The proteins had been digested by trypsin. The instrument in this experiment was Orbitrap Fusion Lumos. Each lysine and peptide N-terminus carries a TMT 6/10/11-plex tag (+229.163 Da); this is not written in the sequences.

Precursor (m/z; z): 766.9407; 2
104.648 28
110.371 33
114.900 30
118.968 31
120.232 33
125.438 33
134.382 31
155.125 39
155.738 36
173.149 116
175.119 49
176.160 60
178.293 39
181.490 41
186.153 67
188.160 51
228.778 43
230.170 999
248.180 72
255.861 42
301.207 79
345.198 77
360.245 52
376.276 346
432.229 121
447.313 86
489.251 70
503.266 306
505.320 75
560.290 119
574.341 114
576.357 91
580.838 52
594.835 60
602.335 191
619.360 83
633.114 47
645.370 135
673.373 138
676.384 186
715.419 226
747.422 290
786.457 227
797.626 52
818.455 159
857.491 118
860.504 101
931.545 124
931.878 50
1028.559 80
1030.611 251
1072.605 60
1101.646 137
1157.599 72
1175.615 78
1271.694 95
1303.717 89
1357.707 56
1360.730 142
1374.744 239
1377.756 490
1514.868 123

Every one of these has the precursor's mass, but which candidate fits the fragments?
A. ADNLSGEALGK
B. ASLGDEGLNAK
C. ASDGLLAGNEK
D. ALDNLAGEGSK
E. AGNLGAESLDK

Answer: C

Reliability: high
Peaks accounted for:
- y1, 376.276
- y2, 505.320
- y3, 619.360
- y4, 676.384
- y5, 747.422
- y6, 860.504
- y8, 1030.611
- b1, 301.207
- b3, 503.266
- b4, 560.290
- b5, 673.373
- b6, 786.457
- b7, 857.491
- b9, 1028.559
- b10, 1157.599
- y3-NH3, 602.335
- a2, 360.245
- whole tag, 230.170